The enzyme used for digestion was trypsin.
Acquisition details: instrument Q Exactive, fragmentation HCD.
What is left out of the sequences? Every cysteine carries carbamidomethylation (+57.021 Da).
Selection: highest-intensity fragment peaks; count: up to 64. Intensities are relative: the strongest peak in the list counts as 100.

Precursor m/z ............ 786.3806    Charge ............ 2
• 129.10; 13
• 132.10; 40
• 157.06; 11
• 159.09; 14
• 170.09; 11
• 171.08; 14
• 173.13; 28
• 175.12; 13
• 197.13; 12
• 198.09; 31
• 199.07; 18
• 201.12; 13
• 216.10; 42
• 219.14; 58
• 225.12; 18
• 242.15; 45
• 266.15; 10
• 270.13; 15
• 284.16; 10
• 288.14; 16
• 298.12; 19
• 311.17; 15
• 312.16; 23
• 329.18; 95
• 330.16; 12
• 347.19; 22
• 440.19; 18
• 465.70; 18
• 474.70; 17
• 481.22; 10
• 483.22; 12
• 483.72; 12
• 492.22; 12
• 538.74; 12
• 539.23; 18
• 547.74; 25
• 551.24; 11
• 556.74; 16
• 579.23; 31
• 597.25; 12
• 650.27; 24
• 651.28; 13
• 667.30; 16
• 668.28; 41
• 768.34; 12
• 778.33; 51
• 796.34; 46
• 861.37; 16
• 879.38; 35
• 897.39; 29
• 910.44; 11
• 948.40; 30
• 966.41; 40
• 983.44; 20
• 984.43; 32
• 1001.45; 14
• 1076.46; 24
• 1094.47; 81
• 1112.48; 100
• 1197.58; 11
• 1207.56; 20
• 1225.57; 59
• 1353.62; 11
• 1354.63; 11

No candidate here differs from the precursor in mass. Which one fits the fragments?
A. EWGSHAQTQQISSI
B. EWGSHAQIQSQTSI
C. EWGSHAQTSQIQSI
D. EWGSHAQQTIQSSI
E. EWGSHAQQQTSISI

Option: C; peptide: EWGSHAQTSQIQSI.

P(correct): 99%
Assignments:
- y1 +I, 132.10
- y2 +S, 219.14
- y3 +Q, 347.19
- b5, 597.25
- b6 +A, 668.28
- b7 +Q, 796.34
- b8 +T, 897.39
- b9 +S, 984.43
- b10 +Q, 1112.48
- b10++, 556.74
- b11 +I, 1225.57
- b12 +Q, 1353.62
- y2-H2O, 201.12
- y3-H2O, 329.18
- b2-H2O, 298.12
- b5-H2O, 579.23
- b6-H2O, 650.27
- b7-H2O, 778.33
- b8-H2O, 879.38
- b8-H2O++, 440.19
- b9-H2O, 966.41
- b9-H2O++, 483.72
- b10-H2O, 1094.47
- b10-H2O++, 547.74
- b11-H2O, 1207.56
- a2, 288.14
- int(SQ-H2O), 198.09
- int(SQ), 216.10
- int(QI), 242.15
- W immonium, 159.09
- b12 isotope, 1354.63